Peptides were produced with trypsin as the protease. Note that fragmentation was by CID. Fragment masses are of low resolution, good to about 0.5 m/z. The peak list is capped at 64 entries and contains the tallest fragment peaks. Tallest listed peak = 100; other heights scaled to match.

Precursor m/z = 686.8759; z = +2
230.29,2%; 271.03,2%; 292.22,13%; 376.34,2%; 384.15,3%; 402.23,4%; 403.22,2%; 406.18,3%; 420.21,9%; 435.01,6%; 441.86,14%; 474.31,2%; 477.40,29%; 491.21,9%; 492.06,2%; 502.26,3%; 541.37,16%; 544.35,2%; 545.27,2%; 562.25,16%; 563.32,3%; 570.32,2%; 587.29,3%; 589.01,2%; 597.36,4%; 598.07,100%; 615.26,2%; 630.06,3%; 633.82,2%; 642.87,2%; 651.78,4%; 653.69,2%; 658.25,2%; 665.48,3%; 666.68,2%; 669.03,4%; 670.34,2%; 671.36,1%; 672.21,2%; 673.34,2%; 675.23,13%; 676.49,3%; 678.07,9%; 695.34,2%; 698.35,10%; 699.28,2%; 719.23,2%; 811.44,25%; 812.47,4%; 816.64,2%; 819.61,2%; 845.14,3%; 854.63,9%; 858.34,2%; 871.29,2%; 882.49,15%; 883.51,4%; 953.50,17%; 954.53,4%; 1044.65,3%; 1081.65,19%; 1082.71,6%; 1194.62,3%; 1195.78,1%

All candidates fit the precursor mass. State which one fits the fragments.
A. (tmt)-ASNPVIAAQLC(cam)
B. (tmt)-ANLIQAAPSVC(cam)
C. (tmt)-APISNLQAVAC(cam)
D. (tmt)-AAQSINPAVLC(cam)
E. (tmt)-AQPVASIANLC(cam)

A, i.e. (tmt)-ASNPVIAAQLC(cam).

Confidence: 0.99
What each peak is: {"y2": 292.22, "y3-H2O": 402.23, "y3": 420.21, "y4": 491.21, "y4 iso1": 492.06, "b3": 502.26, "y5": 562.25, "y5 iso1": 563.32, "y6": 675.23, "precursor-H2O 2+": 678.07, "b5": 698.35, "b5 iso1": 699.28, "b6": 811.44, "b6 iso1": 812.47, "b7": 882.49, "b7 iso1": 883.51, "b8": 953.50, "b8 iso1": 954.53, "b9": 1081.65, "b9 iso1": 1082.71, "b10": 1194.62, "b10 iso1": 1195.78}